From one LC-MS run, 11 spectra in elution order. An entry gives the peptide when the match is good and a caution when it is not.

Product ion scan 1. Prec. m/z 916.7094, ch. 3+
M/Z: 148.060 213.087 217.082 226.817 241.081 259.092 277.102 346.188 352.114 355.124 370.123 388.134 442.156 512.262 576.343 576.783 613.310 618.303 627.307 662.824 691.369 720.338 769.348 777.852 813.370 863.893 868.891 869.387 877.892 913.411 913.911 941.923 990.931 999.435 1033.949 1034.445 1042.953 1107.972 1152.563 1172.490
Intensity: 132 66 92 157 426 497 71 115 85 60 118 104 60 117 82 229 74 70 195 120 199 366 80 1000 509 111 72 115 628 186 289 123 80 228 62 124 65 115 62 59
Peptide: (tmtpro)-RDDFANETADDAEAGDSEEEEE
Estimated probability: 99%
Competing matches: n/a
Bonds covered: 16 of 21
Observed mass: 2747.106 Da
Order taken from the database: R1-D2, F4-N6
Peaks accounted for:
- y1, 148.060
- SE internal, 217.082
- y2-H2O, 259.092
- y2, 277.102
- b3++, 346.188
- y3-H2O, 388.134
- b6++, 512.262
- b2, 576.343
- b7++, 576.783
- b8-H2O++, 618.303
- b8++, 627.307
- b9++, 662.824
- b3, 691.369
- b10++, 720.338
- b11++, 777.852
- b12++, 813.370
- b13-H2O++, 868.891
- b13-H2O++ iso1, 869.387
- b13++, 877.892
- b14++, 913.411
- b14++ iso1, 913.911
- b15++, 941.923
- b16++, 999.435
- b17-H2O++, 1033.949
- b17-NH3++, 1034.445
- b17++, 1042.953
- b7, 1152.563

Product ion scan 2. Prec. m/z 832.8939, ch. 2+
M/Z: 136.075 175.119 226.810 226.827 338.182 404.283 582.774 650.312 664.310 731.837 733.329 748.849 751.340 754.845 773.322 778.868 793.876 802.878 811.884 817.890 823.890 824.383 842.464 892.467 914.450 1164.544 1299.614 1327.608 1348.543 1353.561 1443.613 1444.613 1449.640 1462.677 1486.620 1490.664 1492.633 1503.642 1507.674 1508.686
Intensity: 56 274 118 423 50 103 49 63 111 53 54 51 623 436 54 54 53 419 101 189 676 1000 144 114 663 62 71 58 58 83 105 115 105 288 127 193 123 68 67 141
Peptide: (tmtpro)-VSQASDSYYYR + a sodium ion in place of a proton (+21.982 Da) (site open)
Estimated probability: 90%
Competing matches: n/a
Observed mass: 1663.773 Da
Peaks accounted for:
- imm Y, 136.075
- y1, 175.119
- y2, 338.182
- b1, 404.283
- y4, 664.310
- y5-H2O, 733.329
- y5, 751.340
- prec-H2O++, 823.890
- prec-NH3++, 824.383
- b6, 914.450
- b8, 1164.544
- a9, 1299.614
- b9, 1327.608
- a10, 1462.677
- b10, 1490.664

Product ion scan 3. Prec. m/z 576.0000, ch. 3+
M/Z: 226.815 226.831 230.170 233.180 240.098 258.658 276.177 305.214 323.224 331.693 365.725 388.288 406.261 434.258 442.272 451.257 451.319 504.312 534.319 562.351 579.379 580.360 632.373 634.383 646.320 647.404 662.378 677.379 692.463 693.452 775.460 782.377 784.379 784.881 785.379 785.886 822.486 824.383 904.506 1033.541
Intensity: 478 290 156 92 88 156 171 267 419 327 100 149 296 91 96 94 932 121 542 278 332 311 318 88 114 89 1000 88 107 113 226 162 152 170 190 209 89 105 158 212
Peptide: (tmtpro)-TQQIEELQ(deam)K(tmtpro)
Estimated probability: 98%
Competing matches: n/a
Bonds covered: 8 of 8
Observed mass: 1724.978 Da
Order taken from the database: none
Peaks accounted for:
- tag ion, 305.214
- b1, 406.261
- y1, 451.319
- b2, 534.319
- y2-H2O, 562.351
- y2, 580.360
- a3, 634.383
- b3, 662.378
- b4, 775.460
- y4, 822.486
- b5, 904.506
- b6, 1033.541

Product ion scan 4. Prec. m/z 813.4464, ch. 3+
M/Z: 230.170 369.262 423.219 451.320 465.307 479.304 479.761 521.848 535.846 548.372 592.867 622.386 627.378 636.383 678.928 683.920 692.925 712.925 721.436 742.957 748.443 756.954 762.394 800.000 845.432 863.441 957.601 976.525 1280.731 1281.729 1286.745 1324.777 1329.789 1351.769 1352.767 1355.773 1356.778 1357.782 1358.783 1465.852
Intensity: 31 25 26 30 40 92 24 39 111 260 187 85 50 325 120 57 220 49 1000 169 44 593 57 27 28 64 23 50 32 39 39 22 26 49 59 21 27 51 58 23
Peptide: (tmtpro)-GGDT(fo)VTLNETDLTQIPK(tmtpro)
Estimated probability: 35%
Competing matches: anything else, 65%
Observed mass: 2437.317 Da
Peaks accounted for:
- y1, 451.320
- y2, 548.372
- b5, 762.394
- b6-H2O, 845.432
- b6, 863.441
- b7, 976.525

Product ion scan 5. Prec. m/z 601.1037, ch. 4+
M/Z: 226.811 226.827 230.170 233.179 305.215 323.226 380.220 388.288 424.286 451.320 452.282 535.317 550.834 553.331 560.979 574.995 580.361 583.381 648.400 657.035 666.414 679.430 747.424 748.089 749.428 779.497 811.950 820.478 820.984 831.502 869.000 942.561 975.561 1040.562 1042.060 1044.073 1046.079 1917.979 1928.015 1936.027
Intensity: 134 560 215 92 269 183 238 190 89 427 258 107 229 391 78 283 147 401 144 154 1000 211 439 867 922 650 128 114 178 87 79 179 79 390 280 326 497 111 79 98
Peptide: (tmtpro)-FTLIYPNK(tmtpro)DVEK(tmtpro) and a sodium ion in place of a proton (+21.982 Da), position not fixed by the fragments
Estimated probability: 90%
Competing matches: n/a
Protein's organism: Bdellovibrio bacteriovorus
Observed mass: 2400.386 Da
Peaks accounted for:
- tag ion, 305.215
- a1, 424.286
- y1, 451.320
- b1, 452.282
- b2-H2O, 535.317
- b2, 553.331
- y2, 580.361
- b3-H2O, 648.400
- b3, 666.414
- y3, 679.430
- b4, 779.497
- y8++, 811.950
- b5, 942.561
- y11++, 975.561

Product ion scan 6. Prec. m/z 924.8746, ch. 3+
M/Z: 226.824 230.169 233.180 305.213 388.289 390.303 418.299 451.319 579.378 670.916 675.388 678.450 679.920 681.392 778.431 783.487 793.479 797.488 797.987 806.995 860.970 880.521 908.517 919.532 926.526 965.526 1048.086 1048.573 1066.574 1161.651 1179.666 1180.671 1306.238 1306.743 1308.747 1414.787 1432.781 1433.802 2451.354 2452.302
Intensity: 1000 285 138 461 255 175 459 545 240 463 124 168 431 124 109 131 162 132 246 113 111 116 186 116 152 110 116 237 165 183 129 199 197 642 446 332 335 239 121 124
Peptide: (tmtpro)-IFD(-h2o)FVK(tmtpro)PGVITGDDVQK(tmtpro)
Estimated probability: 25%
Competing matches: (tmtpro)-IFDFVK(tmtpro)PGVIT(-h2o)GDDVQK(tmtpro), 5%; anything else, 70%
Observed mass: 2771.602 Da
Peaks accounted for for the first candidate:
- tag ion, 305.213
- a1, 390.303
- b1, 418.299
- y1, 451.319
- y2, 579.378
- b6++, 670.916
- y3, 678.450
- y4, 793.479
- b9++, 797.488
- b9++ iso1, 797.987
- a5, 880.521
- b5, 908.517
- y6, 965.526
- b14++, 1048.086
- y7-H2O, 1048.573
- y7, 1066.574
- b16++, 1161.651
- y8, 1179.666
- y11-H2O, 1414.787
- y11, 1432.781

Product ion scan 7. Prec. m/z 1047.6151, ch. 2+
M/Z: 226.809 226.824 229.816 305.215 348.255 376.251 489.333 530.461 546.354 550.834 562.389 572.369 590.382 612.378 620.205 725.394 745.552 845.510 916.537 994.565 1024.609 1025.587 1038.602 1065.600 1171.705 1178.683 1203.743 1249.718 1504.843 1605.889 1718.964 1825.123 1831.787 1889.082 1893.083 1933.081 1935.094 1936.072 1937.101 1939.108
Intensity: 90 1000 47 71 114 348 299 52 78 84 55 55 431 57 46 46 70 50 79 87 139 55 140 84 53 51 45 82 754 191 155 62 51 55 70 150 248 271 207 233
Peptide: (tmtpro)-ALTPSAALAAVVGAS(fo)PLPR
Estimated probability: 80%
Competing matches: anything else, 20%
Observed mass: 2093.216 Da
Peaks accounted for:
- tag ion, 305.215
- a1, 348.255
- b1, 376.251
- b2, 489.333
- a3, 562.389
- b3-H2O, 572.369
- b3, 590.382
- y7, 725.394
- b6, 845.510
- b7, 916.537
- y10, 994.565
- prec-H2O++, 1038.602
- y11, 1065.600
- b10, 1171.705
- y12, 1178.683
- y13, 1249.718
- y16, 1504.843
- y17, 1605.889
- y18, 1718.964

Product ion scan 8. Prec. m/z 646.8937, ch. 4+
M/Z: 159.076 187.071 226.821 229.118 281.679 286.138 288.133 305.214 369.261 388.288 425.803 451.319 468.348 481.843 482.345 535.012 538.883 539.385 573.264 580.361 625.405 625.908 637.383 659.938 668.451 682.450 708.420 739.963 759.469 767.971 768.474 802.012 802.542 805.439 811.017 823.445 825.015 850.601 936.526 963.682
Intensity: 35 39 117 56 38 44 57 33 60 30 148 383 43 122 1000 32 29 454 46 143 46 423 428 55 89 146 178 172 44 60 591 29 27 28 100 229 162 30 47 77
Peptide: (tmtpro)-K(tmtpro)LLPW(kyn)IDGLLDAGEK(tmtpro)
Estimated probability: 90%
Competing matches: n/a
Bonds covered: 13 of 14
Observed mass: 2583.546 Da
Order taken from the database: P4-W5
Peaks accounted for:
- DA-CO internal, 159.076
- DA internal, 187.071
- ID internal, 229.118
- y2-H2O++, 281.679
- IDG internal, 286.138
- PW(kyn) internal, 288.133
- tag ion, 305.214
- b1++, 369.261
- b2++, 425.803
- y1, 451.319
- b3++, 482.345
- PW(kyn)IDG internal, 573.264
- y2, 580.361
- b5++, 625.908
- y3, 637.383
- b6++, 682.450
- y4, 708.420
- b7++, 739.963
- b8-H2O++, 759.469
- b8++, 768.474
- y5-H2O, 805.439
- y5, 823.445
- b9++, 825.015
- b2, 850.601
- y6, 936.526
- b3, 963.682

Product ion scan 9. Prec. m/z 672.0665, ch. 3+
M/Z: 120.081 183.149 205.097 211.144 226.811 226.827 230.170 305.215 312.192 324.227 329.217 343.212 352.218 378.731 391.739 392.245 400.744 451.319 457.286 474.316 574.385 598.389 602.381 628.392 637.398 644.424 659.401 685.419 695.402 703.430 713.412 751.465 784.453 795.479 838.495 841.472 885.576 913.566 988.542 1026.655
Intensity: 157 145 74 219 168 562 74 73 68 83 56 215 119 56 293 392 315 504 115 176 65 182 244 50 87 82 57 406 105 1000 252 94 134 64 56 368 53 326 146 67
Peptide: (tmtpro)-SPLTPIIFGAS(fo)FK(tmtpro)
Estimated probability: 90%
Competing matches: n/a
Bonds covered: 10 of 12
Protein's organism: Bdellovibrio bacteriovorus
Observed mass: 2013.178 Da
Order taken from the database: P2-L3, P5-I6
Peaks accounted for:
- imm F, 120.081
- PL-CO internal, 183.149
- FG internal, 205.097
- PL internal, 211.144
- tag ion, 305.215
- PLT internal, 312.192
- PII internal, 324.227
- b1, 392.245
- y1, 451.319
- a3, 574.385
- y2, 598.389
- b3, 602.381
- b4-H2O, 685.419
- y3-H2O, 695.402
- b4, 703.430
- y3, 713.412
- y4, 784.453
- y5, 841.472
- a6, 885.576
- b6, 913.566
- y6, 988.542
- b7, 1026.655

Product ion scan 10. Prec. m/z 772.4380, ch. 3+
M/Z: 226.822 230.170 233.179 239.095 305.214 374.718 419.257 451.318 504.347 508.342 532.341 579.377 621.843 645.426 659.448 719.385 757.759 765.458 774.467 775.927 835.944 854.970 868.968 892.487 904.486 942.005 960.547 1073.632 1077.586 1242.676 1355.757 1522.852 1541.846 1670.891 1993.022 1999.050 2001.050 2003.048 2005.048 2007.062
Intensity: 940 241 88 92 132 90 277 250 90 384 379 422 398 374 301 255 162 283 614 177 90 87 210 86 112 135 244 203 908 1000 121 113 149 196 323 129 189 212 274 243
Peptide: no confident match
Observed mass: 2314.292 Da

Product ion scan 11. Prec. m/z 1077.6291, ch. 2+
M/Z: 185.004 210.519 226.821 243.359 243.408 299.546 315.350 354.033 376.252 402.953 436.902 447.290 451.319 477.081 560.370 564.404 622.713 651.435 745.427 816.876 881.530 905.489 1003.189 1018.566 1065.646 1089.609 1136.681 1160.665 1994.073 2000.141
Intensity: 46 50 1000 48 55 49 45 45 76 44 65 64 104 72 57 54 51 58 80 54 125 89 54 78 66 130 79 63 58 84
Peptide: (tmtpro)-AALES(fo)TLAAITESLK(tmtpro)
Estimated probability: 55%
Competing matches: (tmtpro)-AALEST(fo)LAAITESLK(tmtpro), 35%
Observed mass: 2153.244 Da
Peaks accounted for for the first candidate:
- b1, 376.252
- b2, 447.290
- y1, 451.319
- b3, 560.370
- y2, 564.404
- y3, 651.435
- y5, 881.530
- b6, 905.489
- b7, 1018.566
- y7, 1065.646
- b8, 1089.609
- y8, 1136.681

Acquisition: Proteolytic enzyme: trypsin. The measurements were made on Orbitrap Fusion Lumos.